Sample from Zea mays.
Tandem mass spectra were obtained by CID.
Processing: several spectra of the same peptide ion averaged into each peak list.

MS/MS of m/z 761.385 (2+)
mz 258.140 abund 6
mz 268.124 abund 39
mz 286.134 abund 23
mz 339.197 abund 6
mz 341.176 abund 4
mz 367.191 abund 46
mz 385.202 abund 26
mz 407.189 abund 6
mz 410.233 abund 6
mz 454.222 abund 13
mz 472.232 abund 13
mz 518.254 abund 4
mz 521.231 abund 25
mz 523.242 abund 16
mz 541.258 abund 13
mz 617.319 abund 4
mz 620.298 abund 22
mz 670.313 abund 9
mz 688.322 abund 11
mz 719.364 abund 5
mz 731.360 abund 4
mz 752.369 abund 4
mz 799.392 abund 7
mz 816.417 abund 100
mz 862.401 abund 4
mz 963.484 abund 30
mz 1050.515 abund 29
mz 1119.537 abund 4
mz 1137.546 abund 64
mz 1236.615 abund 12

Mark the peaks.
258.140  a3
268.124  b3-H2O
286.134  b3
367.191  b4-H2O
385.202  b4
407.189  y3
410.233  int. PVVN
454.222  b5-H2O
472.232  b5
521.231  y4
541.258  b6-H2O
620.298  y5
670.313  int. PVVNME
688.322  b7-H2O
719.364  y6
752.369  prec-H2O++
799.392  y7-NH3
816.417  y7
963.484  y8
1050.515  y9
1119.537  y10-H2O
1137.546  y10
1236.615  y11

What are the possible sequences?
(+42.01)-AATVSSFPVVNMEK 0.99

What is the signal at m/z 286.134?
m/z 286.134 is assigned as b3, that is, the first 3 residues (AAT), charge 1+.

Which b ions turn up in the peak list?
b3, b4 and b5.